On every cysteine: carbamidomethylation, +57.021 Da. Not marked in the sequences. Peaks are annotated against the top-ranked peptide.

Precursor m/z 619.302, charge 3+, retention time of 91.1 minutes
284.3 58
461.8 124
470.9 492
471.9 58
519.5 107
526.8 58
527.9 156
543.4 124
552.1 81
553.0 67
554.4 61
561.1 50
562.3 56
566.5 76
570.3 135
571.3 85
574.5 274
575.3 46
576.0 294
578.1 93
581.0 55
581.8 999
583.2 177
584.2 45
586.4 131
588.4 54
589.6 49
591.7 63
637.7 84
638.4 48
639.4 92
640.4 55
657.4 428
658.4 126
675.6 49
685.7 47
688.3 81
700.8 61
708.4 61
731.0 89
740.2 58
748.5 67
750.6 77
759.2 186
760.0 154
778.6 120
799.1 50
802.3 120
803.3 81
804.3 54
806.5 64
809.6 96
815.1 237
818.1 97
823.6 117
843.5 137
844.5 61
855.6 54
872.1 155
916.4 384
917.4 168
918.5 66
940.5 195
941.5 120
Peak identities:
* 470.9 = y8++
* 527.9 = y9++
* 570.3 = y5
* 581.8 = y15+++
* 637.7 = y11++
* 639.4 = b6
* 657.4 = y6
* 658.4 = y6 M+1
* 731.0 = y12++
* 759.2 = y13++
* 802.3 = b7
* 823.6 = y14++
* 843.5 = y7
* 844.5 = y7 M+1
* 855.6 = b15++
* 872.1 = y15++
* 916.4 = b8
* 917.4 = b8 M+1
* 940.5 = y8
* 941.5 = y8 M+1
Call: IPQGWGYNPWSQTGHK
Assignment confidence: confident, 99%
Alternatives: none
Modified residues: none
Elemental formula: C86H118N24O23
Matched intensity: 52%
Cleavages seen: 12 of 15
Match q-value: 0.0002
Protein: HL04814p (slf, Q8SZK9)
Position in protein: 151-166
Organism: Drosophila melanogaster
Residues the ladder does not order: Q12-H15

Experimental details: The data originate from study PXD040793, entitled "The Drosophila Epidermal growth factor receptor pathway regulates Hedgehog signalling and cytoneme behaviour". In terms of species, the sample is from Drosophila melanogaster. Experimental condition: material: whole larvae; genotype: act-Gal4, Gal80ts > UAS-Ihog-RFP; treatment: RFP-Trap pull-down of Ihog-RFP; time: 18 h transgene expression; extract: RFP-Trap immunoprecipitate. Digestion of the proteins employed trypsin. Instrument: LTQ Orbitrap Velos, CID. Fragments were measured at unit resolution, so match them within 0.5 m/z.